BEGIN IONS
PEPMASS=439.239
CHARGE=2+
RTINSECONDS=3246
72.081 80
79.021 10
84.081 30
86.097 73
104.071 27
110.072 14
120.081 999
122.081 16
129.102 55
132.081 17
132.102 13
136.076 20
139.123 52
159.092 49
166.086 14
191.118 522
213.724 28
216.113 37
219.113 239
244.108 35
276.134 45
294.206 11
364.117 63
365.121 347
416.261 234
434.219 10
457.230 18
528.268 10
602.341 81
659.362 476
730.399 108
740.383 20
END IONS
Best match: FAGWGRAL [99%]
Modified residues: none
Molecular formula: C42H60N12O9
Intensity explained: 78%
Bond coverage: 5 of 7
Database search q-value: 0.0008
Order not shown by the fragments: G5-A7
Peak labels: 86.097 Imm-L/I | 120.081 Imm-F | 132.102 y1 | 159.092 Imm-W | 191.118 a2 | 216.113 int GW-CO | 219.113 b2 | 244.108 int GW | 276.134 b3 | 416.261 y4 | 457.230 int GWGR | 602.341 y5 | 659.362 y6 | 730.399 y7

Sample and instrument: Organisms in this study: Homo sapiens and Human immunodeficiency virus 1. Sample details: strain: CD4.221-C*12:02; material: B lymphoblastoid cells; treatment: HIV-1 NL4-3 PolV472A infection; genotype: virus Pol V472A mutant; time: 3 days post infection; extract: HLA class I peptides (W6/32 immunoprecipitation); fraction: odd fraction pool. The peptides were analyzed without enzymatic digestion. Acquisition was done on Q Exactive HF.